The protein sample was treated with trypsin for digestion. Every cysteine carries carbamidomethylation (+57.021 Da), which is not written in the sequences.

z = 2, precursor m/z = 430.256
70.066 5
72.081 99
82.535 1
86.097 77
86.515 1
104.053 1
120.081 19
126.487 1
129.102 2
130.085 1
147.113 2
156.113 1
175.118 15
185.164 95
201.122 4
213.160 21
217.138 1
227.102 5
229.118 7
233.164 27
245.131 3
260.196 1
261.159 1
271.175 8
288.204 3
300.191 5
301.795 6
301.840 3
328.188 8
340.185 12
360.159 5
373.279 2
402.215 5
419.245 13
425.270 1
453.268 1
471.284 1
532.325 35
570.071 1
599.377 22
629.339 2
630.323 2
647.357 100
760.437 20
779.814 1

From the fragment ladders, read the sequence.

Precursor m/z 430.256 at 2+ works out to 858.497 Da neutral mass.

y series, read from the C-terminus, starting from water plus a proton (19.018):
y1 175.118: +156.100 = R
y2 288.204: +113.086 = L/I
y3 419.245: +131.041 = M
y4 532.325: +113.080 = L/I
y5 647.357: +115.032 = D
y6 760.437: +113.080 = L/I
What remains between the final y ion and the whole peptide (MH+)? 99.07 = V

Reading the b ions from the N-terminus, with a proton (1.007) as the start:
b2 213.160: +212.153 = a gap, perhaps L/I + V
b3 328.188: +115.028 = D

The matched peptide is VLDLMLR, calculated mass 858.500 Da. Note that the steps do not separate L from I.

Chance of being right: 99%
Peaks accounted for: {"647.357": "y5", "72.081": "imm(V)", "185.164": "a2", "86.097": "imm(L/I)", "532.325": "y4", "213.160": "b2", "760.437": "y6", "175.118": "y1", "419.245": "y3", "271.175": "y2-NH3", "328.188": "b3", "229.118": "LD internal", "402.215": "y3-NH3", "360.159": "DLM internal", "300.191": "a3", "201.122": "LD-CO internal", "288.204": "y2", "245.131": "LM internal", "630.323": "y5-NH3", "629.339": "y5-H2O", "217.138": "LM-CO internal", "104.053": "imm(M)"}